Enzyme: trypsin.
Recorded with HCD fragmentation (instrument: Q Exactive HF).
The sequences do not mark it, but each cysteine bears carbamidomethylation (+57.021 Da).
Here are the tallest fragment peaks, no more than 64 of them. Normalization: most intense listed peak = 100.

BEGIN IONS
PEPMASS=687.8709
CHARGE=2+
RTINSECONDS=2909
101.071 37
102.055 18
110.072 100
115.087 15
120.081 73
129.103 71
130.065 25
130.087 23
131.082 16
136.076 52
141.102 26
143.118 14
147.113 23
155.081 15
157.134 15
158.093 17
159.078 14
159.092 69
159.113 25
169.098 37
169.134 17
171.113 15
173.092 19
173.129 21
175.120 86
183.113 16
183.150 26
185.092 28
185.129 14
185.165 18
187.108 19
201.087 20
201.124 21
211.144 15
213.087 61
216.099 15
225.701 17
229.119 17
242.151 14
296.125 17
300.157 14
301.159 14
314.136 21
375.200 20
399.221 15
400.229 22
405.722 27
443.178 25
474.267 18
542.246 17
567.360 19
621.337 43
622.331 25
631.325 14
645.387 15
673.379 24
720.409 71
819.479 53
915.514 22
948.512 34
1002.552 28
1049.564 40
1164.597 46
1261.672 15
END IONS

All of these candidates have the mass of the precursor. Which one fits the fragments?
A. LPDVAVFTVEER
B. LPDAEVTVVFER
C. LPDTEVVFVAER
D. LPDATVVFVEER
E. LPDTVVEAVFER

Best fit: C
Counting the matched b and y ions gives 5 for A, 5 for B, 11 for C, 5 for D and 7 for E.

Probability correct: 0.99
What each peak is:
* 102.055 = E immonium
* 120.081 = F immonium
* 158.093 = y1-NH3
* 175.120 = y1
* 183.150 = a2
* 211.144 = b2
* 296.125 = internal PDT-H2O
* 300.157 = internal VAE
* 314.136 = internal PDT
* 375.200 = y3
* 443.178 = internal PDTE
* 474.267 = y4
* 542.246 = internal PDTEV
* 621.337 = y5
* 631.325 = y11²⁺
* 720.409 = y6
* 819.479 = y7
* 948.512 = y8
* 1049.564 = y9
* 1164.597 = y10